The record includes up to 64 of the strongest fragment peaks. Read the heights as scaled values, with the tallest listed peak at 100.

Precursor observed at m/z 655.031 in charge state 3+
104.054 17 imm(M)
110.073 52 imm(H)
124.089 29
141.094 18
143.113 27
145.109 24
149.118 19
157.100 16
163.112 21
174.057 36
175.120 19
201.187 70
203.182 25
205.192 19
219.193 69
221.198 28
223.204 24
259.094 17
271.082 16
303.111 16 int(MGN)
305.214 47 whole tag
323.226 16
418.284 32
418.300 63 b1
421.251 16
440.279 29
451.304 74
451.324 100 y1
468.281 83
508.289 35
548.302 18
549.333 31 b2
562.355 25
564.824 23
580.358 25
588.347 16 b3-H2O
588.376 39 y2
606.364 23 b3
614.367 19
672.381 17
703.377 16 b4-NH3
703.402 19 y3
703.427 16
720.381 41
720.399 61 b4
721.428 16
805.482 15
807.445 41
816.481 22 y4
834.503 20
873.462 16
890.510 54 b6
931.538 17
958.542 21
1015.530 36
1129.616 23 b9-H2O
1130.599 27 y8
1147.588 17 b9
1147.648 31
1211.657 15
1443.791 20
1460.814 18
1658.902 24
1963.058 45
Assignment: (+304.21)-IMGNLGAADIDHK(+304.21)
Posterior probability: 99%
Next best: -
Modified residues: an iTRAQ 8-plex tag on the N-terminus and an iTRAQ 8-plex tag on K13 | Formula: C71[13C]14H143N23[15N]2O25S | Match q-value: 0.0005 | Source protein: Splicing factor 3b subunit 1 (SF3B1, A0ABI7YAB4) | Position in protein: 889-901

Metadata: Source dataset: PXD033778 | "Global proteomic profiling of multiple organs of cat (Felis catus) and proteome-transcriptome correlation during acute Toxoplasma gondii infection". Species: Felis catus. The sample: time: 7 days post-infection. Digestion was done with trypsin. The mass spectrometer used for acquisition was TripleTOF 5600.